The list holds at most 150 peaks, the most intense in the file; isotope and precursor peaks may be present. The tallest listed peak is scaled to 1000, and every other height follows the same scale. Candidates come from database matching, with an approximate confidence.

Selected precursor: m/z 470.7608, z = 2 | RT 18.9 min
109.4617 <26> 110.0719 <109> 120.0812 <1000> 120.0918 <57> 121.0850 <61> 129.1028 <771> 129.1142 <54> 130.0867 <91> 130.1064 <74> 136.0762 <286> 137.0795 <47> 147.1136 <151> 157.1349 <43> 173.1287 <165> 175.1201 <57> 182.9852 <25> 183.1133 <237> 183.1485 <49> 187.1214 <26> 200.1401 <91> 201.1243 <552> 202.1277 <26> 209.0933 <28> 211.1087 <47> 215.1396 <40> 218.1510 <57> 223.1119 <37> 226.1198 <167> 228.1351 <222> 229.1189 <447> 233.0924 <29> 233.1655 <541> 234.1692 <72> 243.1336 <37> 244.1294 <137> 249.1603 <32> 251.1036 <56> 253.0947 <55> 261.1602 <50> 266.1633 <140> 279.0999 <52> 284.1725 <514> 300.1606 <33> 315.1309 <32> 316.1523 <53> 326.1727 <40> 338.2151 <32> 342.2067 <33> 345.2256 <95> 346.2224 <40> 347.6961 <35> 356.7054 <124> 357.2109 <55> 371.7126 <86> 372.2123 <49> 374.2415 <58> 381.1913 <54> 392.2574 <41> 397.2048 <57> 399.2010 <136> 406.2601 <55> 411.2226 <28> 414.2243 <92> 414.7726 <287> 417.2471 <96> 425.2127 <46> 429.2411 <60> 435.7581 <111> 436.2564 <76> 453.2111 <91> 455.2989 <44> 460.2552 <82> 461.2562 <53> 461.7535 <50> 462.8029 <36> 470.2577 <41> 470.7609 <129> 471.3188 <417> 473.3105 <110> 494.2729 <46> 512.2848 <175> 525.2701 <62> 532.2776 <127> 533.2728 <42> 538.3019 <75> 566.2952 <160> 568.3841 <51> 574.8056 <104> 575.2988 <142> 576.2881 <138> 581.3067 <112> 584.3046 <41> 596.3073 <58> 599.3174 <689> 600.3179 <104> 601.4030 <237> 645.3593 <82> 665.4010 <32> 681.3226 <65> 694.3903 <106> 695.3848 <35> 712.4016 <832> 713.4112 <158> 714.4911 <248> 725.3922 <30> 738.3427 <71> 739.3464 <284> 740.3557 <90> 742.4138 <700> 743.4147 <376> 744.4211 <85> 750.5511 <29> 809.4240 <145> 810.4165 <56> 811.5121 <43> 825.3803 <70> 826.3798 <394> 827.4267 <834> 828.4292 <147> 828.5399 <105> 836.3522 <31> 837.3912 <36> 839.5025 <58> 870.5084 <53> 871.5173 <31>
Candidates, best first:
* LDLSLDHK 0.99
Mods: none | Elemental formula: C41H69N11O14 | Precursor error: +4.8 ppm | Share of listed intensity explained: 41% | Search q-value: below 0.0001 | Source protein: Adenosylhomocysteinase (ahcY, Q72EH1) | Organism: Nitratidesulfovibrio vulgaris | Neutral mass: 939.507 Da
Fragment assignments:
y1: 147.1136
y2: 284.1725
y3: 399.2010
y4: 512.2848
y5: 599.3174
y5(2+): 300.1606
y6: 712.4016
y6(2+): 356.7054
y7: 827.4267
b2: 229.1189
b3: 342.2067
b4: 429.2411
y1-18: 129.1028
y1-17: 130.0867
y2-18: 266.1633
y3-18: 381.1913
y4-18: 494.2729
y5-18: 581.3067
y6-18: 694.3903
y6-18(2+): 347.6961
y7-18: 809.4240
b2-18: 211.1087
b4-18: 411.2226
a2: 201.1243
p(2+): 470.7609
int. DLS: 316.1523
int. SLDH: 453.2111
imm. H: 110.0719
y1-18 M+1: 130.1064
a2 M+1: 202.1277
y6(2+) M+1: 357.2109
y5 M+1: 600.3179
y6 M+1: 713.4112
y7 M+1: 828.4292
Probably co-isolated: FIYDKPIDAQAK [z=3] - y2 218.1510, b2 261.1602, y4 417.2471, y5 532.2776, y6 645.3593, y7 742.4138, y8 870.5084

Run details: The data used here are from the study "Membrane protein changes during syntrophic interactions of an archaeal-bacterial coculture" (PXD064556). Species listed for the study: Nitratidesulfovibrio vulgaris str. Hildenborough and Methanococcus maripaludis S2. Sample details: material: whole cells; medium: CCMA medium, anaerobic, 37 °C; time: stationary phase. Proteins were cut into peptides with trypsin. MS instrument: Orbitrap Exploris 480 | fragmentation: HCD.